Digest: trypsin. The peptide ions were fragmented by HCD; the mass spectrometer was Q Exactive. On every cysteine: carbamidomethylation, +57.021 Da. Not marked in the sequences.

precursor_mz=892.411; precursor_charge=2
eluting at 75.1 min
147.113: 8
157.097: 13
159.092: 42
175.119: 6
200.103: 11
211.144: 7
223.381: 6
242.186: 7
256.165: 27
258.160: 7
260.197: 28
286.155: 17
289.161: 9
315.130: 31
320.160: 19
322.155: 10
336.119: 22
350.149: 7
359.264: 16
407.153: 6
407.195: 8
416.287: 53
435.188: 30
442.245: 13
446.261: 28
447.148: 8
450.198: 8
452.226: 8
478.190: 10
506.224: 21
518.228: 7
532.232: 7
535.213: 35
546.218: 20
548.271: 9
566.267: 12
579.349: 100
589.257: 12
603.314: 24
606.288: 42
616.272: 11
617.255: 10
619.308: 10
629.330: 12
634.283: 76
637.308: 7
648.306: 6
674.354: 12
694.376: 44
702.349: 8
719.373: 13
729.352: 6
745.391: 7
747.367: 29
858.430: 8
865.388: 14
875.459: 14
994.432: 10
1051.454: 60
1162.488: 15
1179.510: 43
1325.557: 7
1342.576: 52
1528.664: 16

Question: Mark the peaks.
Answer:
175.12  y1
289.16  y2
452.23  y3
566.27  y4
637.31  y5
865.39  y7
994.43  y8
1051.45  y9
1179.51  y10
1342.58  y11
1528.66  y12
157.10  b2
256.17  b3
442.25  b4
1162.49  y10-17
1325.56  y11-17
315.13  internal-QGE
478.19  internal-YQGE
159.09  imm(W)

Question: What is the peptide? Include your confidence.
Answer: GVVWYQGENNANYNR, probability 0.99

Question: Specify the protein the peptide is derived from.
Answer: Sialate O-acetylesterase (Siae, P82450), residues 299 to 313.

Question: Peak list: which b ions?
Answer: b2, b3 and b4.

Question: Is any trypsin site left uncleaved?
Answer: None.